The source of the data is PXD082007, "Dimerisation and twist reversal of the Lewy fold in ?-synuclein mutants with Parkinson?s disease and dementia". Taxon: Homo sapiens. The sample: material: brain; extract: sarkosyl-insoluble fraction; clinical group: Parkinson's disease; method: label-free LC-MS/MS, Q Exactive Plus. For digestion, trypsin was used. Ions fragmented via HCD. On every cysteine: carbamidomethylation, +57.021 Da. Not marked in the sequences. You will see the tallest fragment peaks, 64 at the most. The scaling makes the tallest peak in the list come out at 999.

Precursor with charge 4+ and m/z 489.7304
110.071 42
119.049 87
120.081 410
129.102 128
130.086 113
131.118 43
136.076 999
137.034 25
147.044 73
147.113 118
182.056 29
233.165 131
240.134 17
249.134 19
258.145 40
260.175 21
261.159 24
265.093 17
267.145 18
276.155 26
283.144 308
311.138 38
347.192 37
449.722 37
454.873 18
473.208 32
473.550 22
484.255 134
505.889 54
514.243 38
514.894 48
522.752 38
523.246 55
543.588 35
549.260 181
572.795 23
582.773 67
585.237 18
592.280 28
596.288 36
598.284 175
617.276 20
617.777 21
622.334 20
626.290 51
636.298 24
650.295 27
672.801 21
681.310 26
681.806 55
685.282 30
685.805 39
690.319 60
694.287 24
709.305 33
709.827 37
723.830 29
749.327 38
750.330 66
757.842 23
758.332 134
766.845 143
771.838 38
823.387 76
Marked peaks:
m/z 147.11: y1
m/z 276.16: y2
m/z 347.19: y3
m/z 484.26: y4
m/z 449.72: y7²⁺
m/z 514.24: y8²⁺
m/z 582.77: y9²⁺
m/z 626.29: y10²⁺
m/z 690.32: y11²⁺
m/z 766.85: y12²⁺
m/z 823.39: y13²⁺
m/z 549.26: y13³⁺
m/z 598.28: y14³⁺
m/z 311.14: b2
m/z 129.10: y1-H2O
m/z 130.09: y1-NH3
m/z 258.15: y2-H2O
m/z 617.78: y10-NH3²⁺
m/z 681.31: y11-H2O²⁺
m/z 681.81: y11-NH3²⁺
m/z 757.84: y12-H2O²⁺
m/z 758.33: y12-NH3²⁺
m/z 283.14: a2
m/z 233.17: internal FL-CO
m/z 261.16: internal FL
m/z 267.15: internal LH(+15.99)
m/z 110.07: H immonium
m/z 120.08: F immonium
m/z 136.08: Y immonium
Putative IDs:
1) YFLH(+15.99)QSHEEREHAEK, probability 90%
PTMs: oxidation on H4 | Molecular formula: C85H122N26O28 | Mass error: +0.2 ppm | Share of listed intensity explained: 76% | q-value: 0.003 | Taxon: Homo sapiens | Neutral mass: 1954.892 Da | Stretches of unproven order: E9-E11